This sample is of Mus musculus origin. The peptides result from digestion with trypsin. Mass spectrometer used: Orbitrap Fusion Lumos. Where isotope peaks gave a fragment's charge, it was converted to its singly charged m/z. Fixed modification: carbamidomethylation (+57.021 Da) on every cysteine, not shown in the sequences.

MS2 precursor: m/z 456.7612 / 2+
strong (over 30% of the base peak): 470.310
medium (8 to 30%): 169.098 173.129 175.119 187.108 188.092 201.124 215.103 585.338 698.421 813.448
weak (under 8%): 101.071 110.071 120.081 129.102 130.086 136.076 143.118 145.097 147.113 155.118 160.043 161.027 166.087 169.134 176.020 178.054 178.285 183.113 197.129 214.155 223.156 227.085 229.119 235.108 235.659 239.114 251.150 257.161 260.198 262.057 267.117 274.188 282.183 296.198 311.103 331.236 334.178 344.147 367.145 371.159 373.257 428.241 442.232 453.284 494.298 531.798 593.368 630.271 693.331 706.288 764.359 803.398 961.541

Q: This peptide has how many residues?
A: The peptide has 8 residues.

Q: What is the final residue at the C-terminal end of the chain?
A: Residue: arginine (R).

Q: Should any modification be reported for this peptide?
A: Nope.

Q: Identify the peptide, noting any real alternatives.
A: VDLDPVVR
Chance of being right: 99%

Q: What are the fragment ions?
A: int(PV-CO) (169.13) | y1 (175.12) | a2 (187.11) | int(PV) (197.13) | int(DL-CO) (201.12) | b2 (215.10) | int(DL) (229.12) | y4²⁺ (235.66) | y2-NH3 (257.16) | y2 (274.19) | int(PVV) (296.20) | int(DLD) (344.15) | y3 (373.26) | y4-NH3 (453.28) | y4 (470.31) | y5 (585.34) | y6 (698.42) | y7 (813.45)

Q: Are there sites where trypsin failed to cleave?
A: No, none.

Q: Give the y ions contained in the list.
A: y1, y2, y3, y4, y5, y6 and y7.

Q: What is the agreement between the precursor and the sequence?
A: The calculated m/z is 456.7611, so the error is +0.2 ppm.

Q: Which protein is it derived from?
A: Coiled-coil domain containing 71 like (Ccdc71l, E9Q4T4), residues 202 to 209.